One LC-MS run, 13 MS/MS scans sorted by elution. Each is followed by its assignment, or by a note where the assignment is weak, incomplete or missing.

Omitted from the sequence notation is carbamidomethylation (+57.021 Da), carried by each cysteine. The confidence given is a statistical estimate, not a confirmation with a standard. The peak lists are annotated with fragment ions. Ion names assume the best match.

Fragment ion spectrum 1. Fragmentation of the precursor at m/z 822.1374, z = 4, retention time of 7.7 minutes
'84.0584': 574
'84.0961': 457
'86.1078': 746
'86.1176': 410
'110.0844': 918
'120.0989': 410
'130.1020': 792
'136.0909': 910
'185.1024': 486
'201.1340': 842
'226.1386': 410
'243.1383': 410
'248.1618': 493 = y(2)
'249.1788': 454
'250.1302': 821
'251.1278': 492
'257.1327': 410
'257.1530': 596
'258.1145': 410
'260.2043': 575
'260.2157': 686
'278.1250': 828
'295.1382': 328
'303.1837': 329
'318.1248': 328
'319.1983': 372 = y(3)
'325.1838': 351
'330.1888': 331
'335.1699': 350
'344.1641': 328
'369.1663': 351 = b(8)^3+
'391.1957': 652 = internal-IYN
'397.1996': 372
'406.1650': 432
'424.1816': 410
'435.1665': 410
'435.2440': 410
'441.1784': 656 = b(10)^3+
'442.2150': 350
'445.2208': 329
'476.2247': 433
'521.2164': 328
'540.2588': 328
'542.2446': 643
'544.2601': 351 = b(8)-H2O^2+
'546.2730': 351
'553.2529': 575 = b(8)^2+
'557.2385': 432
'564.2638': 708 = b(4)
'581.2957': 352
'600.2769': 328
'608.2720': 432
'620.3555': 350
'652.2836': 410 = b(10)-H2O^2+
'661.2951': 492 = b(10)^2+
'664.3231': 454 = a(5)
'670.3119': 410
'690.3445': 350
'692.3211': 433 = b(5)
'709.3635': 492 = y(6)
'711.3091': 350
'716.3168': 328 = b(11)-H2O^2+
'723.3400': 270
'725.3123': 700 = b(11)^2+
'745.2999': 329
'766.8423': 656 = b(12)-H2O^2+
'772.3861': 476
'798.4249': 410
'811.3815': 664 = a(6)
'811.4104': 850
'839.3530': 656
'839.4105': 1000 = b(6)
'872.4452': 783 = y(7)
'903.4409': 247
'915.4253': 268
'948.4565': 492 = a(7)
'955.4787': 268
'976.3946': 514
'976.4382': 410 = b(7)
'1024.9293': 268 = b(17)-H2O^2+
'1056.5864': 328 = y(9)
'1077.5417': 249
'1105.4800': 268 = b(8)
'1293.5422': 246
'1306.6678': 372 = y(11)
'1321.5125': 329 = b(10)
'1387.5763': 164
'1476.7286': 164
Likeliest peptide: RFMEQFHESEQTTTNISYAIYNYLATK, probability 99%

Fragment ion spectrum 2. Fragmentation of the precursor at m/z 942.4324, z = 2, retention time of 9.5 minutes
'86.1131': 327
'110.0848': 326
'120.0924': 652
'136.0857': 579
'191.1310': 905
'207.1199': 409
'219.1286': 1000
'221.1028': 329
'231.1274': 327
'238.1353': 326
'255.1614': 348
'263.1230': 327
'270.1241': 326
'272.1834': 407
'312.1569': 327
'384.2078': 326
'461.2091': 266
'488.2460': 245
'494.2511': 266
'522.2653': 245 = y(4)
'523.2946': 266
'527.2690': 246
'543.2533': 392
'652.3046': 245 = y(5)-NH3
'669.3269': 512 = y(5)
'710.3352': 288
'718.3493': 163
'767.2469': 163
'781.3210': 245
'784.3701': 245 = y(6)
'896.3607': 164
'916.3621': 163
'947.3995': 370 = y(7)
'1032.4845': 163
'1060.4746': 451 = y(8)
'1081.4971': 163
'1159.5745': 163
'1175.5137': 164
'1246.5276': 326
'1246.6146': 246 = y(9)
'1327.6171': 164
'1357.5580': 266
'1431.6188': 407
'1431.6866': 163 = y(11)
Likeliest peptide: AFAYGQWIYDFYSPR, probability 99%

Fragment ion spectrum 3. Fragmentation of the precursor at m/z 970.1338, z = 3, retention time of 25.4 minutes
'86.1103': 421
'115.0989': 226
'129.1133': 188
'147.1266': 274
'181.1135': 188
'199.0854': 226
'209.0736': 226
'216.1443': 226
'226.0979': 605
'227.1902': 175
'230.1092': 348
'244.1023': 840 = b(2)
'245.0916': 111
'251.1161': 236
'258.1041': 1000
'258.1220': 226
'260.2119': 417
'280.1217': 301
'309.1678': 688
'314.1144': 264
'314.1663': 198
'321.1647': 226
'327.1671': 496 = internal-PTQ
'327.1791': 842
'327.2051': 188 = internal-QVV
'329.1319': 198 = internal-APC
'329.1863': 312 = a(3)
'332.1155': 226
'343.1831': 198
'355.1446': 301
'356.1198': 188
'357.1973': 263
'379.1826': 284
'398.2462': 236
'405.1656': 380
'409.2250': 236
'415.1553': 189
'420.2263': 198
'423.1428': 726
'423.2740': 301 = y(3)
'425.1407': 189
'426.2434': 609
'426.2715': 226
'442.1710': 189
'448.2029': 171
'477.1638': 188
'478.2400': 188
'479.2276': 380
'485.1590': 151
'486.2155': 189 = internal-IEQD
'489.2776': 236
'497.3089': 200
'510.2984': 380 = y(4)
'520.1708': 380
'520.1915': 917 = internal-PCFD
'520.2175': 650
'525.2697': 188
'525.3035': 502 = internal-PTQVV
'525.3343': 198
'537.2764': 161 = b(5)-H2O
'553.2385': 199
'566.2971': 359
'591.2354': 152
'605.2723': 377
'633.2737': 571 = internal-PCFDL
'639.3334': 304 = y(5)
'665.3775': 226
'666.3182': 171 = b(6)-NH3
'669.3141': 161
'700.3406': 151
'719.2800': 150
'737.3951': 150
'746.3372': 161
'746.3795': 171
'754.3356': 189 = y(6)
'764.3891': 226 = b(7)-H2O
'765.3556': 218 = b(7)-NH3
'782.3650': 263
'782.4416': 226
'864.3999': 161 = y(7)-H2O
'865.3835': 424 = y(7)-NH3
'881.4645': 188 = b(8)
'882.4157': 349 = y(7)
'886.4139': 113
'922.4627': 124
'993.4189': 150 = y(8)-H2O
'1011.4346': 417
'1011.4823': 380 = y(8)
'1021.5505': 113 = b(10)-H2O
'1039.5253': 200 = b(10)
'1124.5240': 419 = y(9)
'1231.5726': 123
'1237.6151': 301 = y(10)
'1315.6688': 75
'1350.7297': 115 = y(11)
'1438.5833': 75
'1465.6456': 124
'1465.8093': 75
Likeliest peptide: ENIPTQVVSAPCFDLLIEQDESYLK, probability 99%

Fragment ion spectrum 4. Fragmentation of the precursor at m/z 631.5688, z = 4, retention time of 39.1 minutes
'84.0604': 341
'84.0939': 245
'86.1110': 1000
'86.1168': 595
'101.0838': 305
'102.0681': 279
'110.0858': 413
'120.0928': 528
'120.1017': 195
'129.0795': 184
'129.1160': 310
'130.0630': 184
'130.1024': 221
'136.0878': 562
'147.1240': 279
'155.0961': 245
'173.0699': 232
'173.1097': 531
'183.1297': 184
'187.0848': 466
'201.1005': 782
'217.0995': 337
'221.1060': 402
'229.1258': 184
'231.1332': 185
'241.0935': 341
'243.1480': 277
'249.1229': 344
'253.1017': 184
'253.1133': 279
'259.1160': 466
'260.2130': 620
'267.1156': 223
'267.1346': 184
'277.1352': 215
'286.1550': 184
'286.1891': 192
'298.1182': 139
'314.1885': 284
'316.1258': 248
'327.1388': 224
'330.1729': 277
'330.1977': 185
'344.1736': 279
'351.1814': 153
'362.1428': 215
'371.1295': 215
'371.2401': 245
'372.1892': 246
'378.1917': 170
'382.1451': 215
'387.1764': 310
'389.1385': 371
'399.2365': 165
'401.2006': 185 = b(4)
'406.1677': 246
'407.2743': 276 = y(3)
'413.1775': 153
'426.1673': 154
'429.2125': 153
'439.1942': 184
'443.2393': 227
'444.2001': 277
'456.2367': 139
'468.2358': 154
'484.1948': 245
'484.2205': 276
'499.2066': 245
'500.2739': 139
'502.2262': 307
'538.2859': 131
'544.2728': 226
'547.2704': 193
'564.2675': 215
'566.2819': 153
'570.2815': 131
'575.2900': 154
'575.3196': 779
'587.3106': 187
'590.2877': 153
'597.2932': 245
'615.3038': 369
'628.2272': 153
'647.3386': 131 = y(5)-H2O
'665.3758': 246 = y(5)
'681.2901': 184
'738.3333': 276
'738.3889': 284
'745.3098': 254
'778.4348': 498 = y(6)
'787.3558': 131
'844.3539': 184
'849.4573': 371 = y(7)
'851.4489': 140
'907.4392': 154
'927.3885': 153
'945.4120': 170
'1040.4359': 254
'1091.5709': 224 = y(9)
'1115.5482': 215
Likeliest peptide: AELSSQQFQGEVQELAIEEFLK, probability 90%

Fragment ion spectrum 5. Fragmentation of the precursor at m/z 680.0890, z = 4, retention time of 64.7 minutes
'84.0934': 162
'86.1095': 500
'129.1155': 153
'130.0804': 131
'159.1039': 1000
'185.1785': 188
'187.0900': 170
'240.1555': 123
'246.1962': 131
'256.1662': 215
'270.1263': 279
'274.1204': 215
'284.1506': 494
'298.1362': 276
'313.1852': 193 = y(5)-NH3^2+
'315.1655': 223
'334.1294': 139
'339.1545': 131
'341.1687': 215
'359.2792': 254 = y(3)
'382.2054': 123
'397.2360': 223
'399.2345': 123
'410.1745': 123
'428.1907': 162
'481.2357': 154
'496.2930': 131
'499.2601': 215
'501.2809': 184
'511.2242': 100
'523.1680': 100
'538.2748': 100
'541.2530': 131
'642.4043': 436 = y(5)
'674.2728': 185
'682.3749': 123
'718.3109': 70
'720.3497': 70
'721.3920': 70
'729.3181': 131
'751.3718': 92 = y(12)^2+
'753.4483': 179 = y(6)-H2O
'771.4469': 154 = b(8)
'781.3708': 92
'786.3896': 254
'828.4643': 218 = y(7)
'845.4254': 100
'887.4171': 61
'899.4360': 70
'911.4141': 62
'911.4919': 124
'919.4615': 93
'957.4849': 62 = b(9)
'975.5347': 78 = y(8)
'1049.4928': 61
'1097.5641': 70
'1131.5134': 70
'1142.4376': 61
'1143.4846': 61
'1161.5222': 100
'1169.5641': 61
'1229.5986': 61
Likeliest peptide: IVSADATIWQMPGWWM[Oxidation]GEPWIVK, probability 85%; alternatively other, probability 15%

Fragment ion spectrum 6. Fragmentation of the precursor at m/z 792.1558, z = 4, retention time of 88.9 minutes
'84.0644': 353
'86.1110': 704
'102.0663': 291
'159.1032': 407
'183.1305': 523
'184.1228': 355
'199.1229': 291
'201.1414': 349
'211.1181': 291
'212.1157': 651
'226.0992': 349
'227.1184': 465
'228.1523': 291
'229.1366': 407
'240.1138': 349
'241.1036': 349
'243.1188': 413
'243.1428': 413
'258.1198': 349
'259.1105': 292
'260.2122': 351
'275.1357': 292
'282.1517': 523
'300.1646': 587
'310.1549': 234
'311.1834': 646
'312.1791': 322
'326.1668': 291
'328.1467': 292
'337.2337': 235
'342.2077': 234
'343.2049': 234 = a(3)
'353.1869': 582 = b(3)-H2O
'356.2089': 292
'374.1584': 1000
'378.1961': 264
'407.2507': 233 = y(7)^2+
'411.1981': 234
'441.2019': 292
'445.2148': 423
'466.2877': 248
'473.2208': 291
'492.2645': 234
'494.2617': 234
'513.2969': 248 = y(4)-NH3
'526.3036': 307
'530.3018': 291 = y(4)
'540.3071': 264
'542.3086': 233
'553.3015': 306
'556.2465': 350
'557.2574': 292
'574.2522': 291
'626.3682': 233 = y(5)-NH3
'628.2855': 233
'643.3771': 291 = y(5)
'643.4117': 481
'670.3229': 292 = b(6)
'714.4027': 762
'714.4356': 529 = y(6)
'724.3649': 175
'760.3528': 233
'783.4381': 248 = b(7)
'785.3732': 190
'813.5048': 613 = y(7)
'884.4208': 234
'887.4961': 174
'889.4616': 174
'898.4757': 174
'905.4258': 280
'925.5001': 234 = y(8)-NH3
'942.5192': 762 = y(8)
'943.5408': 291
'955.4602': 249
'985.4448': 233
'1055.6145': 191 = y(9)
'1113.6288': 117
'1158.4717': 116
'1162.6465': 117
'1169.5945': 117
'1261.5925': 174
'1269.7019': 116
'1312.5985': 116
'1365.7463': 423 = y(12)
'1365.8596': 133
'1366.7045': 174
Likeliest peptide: EQLLDAIWEEPEM[Oxidation]VTPNVIEVAINQIR, probability 90%

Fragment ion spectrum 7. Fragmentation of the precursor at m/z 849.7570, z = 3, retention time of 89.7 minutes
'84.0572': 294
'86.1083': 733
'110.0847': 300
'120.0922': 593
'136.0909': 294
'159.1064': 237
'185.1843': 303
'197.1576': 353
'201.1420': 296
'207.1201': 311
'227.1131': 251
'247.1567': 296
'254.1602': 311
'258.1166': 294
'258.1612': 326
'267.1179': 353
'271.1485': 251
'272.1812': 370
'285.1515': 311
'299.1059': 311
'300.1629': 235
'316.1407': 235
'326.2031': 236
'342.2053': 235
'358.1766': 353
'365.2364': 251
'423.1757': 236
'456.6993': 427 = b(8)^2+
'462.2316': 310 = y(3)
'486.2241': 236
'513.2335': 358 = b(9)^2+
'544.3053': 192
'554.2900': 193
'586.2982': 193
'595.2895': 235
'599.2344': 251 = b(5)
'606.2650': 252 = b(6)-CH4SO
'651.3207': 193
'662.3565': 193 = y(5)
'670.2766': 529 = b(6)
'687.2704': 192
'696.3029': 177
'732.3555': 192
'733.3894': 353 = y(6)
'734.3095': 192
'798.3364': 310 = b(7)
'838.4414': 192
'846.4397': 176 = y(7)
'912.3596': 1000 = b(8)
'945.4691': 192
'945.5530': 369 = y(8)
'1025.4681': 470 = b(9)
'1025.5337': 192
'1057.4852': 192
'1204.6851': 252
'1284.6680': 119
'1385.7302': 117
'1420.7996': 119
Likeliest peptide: M[Oxidation]QEHGAQNILMSFVVLASLWEK, probability 90%

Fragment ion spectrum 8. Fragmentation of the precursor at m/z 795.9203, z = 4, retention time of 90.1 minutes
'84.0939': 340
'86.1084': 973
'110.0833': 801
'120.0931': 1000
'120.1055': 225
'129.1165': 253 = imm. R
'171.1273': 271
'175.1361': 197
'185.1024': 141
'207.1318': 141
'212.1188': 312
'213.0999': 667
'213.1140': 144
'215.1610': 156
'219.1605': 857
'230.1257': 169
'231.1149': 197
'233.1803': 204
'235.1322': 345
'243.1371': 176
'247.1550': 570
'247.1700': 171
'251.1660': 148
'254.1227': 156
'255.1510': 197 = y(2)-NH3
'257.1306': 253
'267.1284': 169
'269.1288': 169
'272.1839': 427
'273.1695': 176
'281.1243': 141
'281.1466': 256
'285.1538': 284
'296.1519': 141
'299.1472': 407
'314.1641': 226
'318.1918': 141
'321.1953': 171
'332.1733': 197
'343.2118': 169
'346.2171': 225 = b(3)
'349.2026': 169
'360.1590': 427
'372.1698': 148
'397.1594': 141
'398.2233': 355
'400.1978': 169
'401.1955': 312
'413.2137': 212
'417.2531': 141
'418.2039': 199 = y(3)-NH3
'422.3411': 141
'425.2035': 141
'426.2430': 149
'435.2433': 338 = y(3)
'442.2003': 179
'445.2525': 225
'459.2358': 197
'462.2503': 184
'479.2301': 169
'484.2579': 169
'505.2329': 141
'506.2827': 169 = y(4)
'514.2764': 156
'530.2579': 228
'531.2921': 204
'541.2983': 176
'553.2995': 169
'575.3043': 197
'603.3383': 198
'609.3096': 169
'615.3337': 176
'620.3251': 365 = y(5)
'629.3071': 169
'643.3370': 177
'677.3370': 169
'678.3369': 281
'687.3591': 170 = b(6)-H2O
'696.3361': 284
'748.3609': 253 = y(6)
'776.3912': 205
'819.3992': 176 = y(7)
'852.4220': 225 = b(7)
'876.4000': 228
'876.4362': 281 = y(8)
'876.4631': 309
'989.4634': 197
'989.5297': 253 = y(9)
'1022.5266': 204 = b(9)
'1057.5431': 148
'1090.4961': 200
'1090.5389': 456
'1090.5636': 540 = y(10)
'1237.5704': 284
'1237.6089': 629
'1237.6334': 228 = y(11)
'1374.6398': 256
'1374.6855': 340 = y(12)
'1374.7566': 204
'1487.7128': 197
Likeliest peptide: VFVFPDFLGLLPNSFLHFTLGAQNAYPR, probability 90%

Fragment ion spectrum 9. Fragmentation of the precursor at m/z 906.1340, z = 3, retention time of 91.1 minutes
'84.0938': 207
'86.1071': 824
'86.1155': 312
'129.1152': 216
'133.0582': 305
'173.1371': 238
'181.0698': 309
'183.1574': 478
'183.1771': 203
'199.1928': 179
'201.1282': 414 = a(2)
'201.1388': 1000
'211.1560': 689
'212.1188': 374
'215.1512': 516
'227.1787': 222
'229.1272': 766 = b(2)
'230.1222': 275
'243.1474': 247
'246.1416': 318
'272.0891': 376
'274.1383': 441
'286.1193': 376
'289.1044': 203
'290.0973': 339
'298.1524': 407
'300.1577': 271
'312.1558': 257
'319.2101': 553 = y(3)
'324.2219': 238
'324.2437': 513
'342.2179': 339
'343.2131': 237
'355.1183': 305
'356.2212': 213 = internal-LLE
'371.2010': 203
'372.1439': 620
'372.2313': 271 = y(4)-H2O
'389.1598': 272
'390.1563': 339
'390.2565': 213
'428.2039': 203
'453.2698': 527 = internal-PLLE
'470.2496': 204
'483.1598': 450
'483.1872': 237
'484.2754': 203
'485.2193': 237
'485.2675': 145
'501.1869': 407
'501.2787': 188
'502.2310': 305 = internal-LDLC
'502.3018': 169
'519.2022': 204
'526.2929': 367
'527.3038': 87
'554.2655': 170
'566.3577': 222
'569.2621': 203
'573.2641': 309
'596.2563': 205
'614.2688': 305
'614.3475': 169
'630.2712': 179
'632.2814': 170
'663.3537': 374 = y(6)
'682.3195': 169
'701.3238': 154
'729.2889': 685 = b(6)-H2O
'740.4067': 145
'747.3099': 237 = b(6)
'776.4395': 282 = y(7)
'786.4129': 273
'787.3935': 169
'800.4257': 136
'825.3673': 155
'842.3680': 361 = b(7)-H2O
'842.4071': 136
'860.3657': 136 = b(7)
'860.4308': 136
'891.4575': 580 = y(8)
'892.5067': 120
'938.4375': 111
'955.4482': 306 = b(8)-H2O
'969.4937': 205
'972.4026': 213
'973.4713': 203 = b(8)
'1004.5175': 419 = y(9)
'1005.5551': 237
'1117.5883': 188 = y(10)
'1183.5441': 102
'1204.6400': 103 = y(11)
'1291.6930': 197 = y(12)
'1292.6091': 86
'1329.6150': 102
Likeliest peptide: DIECQTILPLLESSLLDLCLATAK, probability 99%

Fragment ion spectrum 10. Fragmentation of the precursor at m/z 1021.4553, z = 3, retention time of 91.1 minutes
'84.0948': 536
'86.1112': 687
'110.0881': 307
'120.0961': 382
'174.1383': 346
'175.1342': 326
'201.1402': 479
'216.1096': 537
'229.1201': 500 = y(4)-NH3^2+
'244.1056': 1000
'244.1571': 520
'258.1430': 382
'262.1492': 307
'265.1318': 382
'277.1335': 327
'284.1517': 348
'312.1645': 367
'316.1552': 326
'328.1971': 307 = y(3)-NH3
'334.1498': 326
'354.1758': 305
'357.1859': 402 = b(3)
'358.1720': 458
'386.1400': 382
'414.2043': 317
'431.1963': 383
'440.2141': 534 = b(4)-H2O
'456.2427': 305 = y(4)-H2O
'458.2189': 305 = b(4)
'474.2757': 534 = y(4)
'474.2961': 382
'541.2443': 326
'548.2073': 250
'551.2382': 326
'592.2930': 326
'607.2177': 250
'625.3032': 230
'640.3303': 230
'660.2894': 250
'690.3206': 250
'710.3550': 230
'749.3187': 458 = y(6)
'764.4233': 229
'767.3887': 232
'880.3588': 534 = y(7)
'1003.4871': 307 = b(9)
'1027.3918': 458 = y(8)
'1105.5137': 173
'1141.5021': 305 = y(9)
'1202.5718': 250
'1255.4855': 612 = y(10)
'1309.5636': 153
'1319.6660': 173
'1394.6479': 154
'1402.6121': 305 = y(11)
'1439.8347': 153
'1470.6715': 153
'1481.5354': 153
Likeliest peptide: NELTLGEFVVEISDNFNNFMCDEVAR, probability 90%

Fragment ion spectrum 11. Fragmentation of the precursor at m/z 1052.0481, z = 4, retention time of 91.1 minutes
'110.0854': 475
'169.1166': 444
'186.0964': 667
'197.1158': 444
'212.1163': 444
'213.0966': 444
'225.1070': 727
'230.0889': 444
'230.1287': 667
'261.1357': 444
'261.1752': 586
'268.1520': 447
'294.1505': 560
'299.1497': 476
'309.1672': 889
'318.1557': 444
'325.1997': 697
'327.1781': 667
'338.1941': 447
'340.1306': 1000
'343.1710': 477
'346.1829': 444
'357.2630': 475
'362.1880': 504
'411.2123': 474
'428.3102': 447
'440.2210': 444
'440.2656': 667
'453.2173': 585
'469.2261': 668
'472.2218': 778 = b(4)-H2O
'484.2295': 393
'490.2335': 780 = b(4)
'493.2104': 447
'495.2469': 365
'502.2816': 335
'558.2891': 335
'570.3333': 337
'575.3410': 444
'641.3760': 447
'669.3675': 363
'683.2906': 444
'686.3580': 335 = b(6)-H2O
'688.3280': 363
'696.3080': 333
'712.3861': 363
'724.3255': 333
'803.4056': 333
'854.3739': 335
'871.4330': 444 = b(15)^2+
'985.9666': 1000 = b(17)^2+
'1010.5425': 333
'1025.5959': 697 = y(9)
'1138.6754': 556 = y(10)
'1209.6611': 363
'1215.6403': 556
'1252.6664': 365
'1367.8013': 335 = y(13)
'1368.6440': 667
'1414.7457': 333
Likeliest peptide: YPTQITLMVLSHDIENDLQVSALNAASAALFLSHIAPIK, probability 60%; alternatively other, probability 40%

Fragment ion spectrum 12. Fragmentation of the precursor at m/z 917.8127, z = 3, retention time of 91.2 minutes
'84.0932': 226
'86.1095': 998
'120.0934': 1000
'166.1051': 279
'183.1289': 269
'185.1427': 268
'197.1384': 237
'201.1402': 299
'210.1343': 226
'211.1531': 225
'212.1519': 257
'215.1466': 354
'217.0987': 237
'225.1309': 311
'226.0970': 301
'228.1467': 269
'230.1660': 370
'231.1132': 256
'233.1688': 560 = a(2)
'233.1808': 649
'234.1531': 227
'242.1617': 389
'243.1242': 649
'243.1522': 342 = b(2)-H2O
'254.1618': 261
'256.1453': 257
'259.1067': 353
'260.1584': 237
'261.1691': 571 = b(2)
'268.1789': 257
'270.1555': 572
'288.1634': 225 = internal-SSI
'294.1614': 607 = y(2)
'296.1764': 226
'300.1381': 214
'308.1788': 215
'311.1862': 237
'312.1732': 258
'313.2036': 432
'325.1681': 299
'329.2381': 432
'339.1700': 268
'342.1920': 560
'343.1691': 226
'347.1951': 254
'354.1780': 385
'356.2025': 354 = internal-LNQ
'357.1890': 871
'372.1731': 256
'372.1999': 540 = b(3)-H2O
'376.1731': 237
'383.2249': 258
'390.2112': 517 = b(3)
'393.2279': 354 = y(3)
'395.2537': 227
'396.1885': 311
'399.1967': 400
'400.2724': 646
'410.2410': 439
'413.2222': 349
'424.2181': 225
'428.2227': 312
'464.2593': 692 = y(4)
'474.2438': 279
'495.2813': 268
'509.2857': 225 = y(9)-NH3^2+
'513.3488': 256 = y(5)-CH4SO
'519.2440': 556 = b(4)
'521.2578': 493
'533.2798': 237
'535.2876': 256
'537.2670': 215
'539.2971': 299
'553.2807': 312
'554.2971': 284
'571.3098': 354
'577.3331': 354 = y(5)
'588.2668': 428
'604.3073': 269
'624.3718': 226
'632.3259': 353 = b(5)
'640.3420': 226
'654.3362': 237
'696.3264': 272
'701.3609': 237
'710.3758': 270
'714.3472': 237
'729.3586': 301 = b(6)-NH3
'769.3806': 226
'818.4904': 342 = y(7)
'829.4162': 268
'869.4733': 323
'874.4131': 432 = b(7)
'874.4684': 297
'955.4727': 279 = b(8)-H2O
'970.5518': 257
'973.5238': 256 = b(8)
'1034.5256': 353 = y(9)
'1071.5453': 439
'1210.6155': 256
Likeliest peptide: FLEELNQVVSSISAVTTDLQLAVM[Oxidation]K, probability 90%

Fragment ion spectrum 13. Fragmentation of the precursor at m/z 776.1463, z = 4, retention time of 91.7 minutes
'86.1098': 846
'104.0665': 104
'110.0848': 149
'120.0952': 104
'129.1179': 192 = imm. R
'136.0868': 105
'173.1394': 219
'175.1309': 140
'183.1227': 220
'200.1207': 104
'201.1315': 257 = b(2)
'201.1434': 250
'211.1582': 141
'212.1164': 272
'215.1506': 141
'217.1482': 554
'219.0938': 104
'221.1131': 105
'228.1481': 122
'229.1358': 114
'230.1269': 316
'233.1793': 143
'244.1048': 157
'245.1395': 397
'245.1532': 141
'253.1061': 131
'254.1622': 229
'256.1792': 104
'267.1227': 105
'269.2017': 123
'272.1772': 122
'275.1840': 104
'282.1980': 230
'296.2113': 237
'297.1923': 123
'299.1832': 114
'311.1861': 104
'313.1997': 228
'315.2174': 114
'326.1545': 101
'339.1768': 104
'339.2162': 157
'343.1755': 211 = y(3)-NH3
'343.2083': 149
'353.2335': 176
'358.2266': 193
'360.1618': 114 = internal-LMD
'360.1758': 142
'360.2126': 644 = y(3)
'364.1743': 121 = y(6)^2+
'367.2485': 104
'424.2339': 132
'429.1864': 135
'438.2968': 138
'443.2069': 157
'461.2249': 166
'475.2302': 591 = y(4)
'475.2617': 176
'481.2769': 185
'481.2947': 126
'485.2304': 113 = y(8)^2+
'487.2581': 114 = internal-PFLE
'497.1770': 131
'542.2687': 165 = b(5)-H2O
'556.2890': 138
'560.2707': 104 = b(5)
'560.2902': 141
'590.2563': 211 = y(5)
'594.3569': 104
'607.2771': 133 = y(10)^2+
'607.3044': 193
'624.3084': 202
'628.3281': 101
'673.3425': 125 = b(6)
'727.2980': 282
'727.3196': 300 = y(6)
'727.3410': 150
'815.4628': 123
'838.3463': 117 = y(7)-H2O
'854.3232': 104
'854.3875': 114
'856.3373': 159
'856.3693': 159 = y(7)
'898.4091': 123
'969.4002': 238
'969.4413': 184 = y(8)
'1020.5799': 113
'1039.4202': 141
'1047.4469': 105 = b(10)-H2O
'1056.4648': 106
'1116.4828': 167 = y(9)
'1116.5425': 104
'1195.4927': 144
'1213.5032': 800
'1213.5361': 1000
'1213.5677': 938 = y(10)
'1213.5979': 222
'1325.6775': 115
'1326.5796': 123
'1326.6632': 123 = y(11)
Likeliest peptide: VTLMDLSSSMLVGVAASLIPFLEHDDANR, probability 90%

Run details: The sample: organism: Helicobacter pylori. Proteins were subjected to digestion with trypsin.